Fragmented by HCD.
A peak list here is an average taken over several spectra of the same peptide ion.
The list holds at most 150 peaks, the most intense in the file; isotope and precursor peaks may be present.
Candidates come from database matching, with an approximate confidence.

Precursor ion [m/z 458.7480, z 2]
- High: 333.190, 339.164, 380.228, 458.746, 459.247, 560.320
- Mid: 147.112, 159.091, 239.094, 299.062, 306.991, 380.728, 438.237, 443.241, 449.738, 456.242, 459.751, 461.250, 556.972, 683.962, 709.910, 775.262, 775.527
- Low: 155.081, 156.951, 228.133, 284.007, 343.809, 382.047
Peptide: E[Formyl]AKVQWK
Confidence: almost certain, 99%
Other possibilities: none
Modified residues: formylation on E1
Molecular formula: C42H65N11O12
Calculated monoisotopic mass: 915.4814 Da
Order not shown by the fragments: A2-K3
Peak annotations: {"147.11": "y1", "159.09": "imm(W)", "228.13": "int VQ", "333.19": "y2", "339.16": "b3-H2O", "380.23": "y6(2+)", "380.73": "y6(2+) 13C", "438.24": "b4-H2O", "443.24": "y3-H2O", "449.74": "parent-H2O(2+)", "456.24": "b4", "458.75": "parent(2+)", "459.25": "parent(2+) 13C", "459.75": "parent(2+) 13C2", "461.25": "y3", "560.32": "y4"}